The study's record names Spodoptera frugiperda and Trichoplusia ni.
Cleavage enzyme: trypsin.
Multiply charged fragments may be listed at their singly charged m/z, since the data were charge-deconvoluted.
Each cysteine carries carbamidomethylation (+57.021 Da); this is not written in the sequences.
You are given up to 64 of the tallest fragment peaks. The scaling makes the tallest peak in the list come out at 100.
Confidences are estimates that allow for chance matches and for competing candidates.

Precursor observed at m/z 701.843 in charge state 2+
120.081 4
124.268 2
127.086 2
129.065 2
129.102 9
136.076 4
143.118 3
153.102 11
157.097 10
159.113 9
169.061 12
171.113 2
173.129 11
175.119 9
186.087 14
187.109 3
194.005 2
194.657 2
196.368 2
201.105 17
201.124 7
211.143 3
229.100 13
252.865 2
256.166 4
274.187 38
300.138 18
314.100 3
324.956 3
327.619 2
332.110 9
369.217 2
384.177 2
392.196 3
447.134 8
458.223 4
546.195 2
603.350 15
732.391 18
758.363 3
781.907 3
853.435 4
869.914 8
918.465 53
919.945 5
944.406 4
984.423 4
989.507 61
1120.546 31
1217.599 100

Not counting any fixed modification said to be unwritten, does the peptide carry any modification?
No.

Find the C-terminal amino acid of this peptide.
Arginine, i.e. R.

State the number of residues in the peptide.
The peptide is 12 residues long.

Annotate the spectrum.
175.119 = y1; 274.187 = y2; 603.350 = y5; 732.391 = y6; 918.465 = y7; 989.507 = y8; 1120.546 = y9; 1217.599 = y10; 186.087 = b2; 169.061 = b2-NH3; 201.105 = internal-PM-CO; 229.100 = internal-PM; 300.138 = internal-PMA

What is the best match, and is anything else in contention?
GQPMAWETIDVR
Estimated probability: 99%

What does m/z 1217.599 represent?
The ion y10 accounts for m/z 1217.599: the last 10 residues (PMAWETIDVR), charge 1+.

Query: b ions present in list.
b2.